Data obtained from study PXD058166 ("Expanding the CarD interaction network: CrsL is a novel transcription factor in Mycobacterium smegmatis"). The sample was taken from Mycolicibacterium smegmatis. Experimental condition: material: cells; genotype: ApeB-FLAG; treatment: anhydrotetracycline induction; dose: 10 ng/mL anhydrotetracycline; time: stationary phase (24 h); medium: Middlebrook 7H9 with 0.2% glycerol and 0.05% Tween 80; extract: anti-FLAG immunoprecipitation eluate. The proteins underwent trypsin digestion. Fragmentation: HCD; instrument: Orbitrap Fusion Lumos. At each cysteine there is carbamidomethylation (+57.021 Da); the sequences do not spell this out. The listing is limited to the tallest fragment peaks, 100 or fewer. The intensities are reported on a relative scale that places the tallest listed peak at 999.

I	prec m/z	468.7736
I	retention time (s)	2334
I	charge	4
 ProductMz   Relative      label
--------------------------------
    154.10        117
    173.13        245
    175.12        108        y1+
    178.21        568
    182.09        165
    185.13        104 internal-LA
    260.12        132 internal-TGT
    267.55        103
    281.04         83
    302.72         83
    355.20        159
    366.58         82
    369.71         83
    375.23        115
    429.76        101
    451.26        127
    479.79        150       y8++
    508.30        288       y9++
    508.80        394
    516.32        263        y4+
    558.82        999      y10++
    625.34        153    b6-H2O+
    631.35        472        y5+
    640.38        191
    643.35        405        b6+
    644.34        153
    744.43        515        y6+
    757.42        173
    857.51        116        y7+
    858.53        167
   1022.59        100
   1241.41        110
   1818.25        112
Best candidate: KLAGWSITGTIIDKNVR (99%)
Molecular formula: C84H142N24O24 | Backbone bonds with an ion: 9 of 16 | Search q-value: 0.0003 | Order taken from the database: K1-S6, K14-V16